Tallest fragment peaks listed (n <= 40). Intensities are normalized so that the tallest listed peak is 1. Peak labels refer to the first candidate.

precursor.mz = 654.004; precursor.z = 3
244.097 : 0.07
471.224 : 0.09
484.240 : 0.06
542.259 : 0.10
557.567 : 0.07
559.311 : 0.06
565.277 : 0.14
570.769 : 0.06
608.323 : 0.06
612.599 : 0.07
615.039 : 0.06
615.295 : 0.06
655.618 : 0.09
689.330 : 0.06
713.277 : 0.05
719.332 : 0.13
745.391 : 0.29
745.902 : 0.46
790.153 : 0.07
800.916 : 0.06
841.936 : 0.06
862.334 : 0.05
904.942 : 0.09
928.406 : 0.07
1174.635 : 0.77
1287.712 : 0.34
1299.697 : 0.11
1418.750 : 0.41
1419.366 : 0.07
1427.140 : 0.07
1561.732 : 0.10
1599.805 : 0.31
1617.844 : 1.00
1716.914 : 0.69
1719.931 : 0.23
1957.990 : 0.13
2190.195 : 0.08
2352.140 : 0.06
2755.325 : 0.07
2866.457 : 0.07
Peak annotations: y14 (1617.844); y10 (1174.635); y15 (1716.914); y12 (1418.750); y11 (1287.712); y13++ (745.391); b5 (542.259); b4 (471.224); b2 (244.097); y9++ (559.311); y14-NH3++ (800.916)
Putative peptide: [Carbamidomethyl]-GEVQAMLGQSTEELRVR
Conf.: 0.30
Not ruled out: GE[Carbamidomethyl]VQAMLGQSTEELRVR (0.10)
The site of the modification is ambiguous.

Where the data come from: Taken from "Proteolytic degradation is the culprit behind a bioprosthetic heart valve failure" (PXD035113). Taxonomy: Homo sapiens. Protease used: trypsin. Spectrometer: maXis.